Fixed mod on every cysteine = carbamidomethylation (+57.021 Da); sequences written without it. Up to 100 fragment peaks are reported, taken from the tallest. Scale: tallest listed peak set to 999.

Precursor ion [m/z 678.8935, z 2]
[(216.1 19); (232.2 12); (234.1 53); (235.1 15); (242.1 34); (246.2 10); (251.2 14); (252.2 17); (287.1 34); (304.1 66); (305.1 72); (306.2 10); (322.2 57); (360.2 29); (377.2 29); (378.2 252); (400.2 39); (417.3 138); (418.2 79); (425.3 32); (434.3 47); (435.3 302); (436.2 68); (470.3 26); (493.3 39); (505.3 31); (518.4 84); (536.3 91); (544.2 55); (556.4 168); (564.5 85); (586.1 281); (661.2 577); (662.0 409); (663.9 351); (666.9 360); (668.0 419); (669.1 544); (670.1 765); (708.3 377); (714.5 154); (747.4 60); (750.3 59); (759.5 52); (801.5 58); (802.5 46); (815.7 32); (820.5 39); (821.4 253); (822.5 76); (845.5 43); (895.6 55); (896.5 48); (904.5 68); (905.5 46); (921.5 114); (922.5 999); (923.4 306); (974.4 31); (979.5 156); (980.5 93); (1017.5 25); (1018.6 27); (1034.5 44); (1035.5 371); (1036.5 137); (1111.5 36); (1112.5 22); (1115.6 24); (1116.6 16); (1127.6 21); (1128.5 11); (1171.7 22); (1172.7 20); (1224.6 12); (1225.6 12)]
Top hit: ANK(+8.01)ITITNDK(+8.01)GR(+10.01) (high)
Chemical formula: C37[13C]18H99N11[15N]8O19
Precursor mass error: -0.5 ppm
Intensity explained: 52%
Bonds covered: 10 of 11
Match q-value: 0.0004
Neutral mass: 1355.772 Da
Residues the ladder does not order: A1-N2
Marked peaks: y(2) (242.1), y(3) (378.2), y(4) (493.3), y(6) (708.3), y(7) (821.4), y(8) (922.5), y(9) (1035.5), y(10) (1171.7), b(3) (322.2), b(4) (435.3), b(5) (536.3), b(7) (750.3), b(9) (979.5), b(10) (1115.6), b(11) (1172.7), y(3)-H2O (360.2), y(8)-H2O (904.5), y(9)-H2O (1017.5), y(9)-NH3 (1018.6), b(3)-H2O (304.1), b(3)-NH3 (305.1), b(4)-H2O (417.3), b(5)-H2O or y(9) 2+ (518.4), parent-H2O 2+ (670.1), b(4) M+1 (436.2), y(7) M+1 (822.5), y(8) M+1 (923.4), b(9) M+1 (980.5), y(9) M+1 (1036.5), b(10) M+1 (1116.6)

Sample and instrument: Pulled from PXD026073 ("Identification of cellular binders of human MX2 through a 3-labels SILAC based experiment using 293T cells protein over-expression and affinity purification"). Origin (species): Homo sapiens. Recorded for this sample: strain: 293T; material: cell lysate; extract: streptavidin affinity purification. Protease: trypsin. Instrument for these spectra: LTQ Orbitrap Velos. Low-resolution MS/MS; allow 0.5 m/z on fragment masses.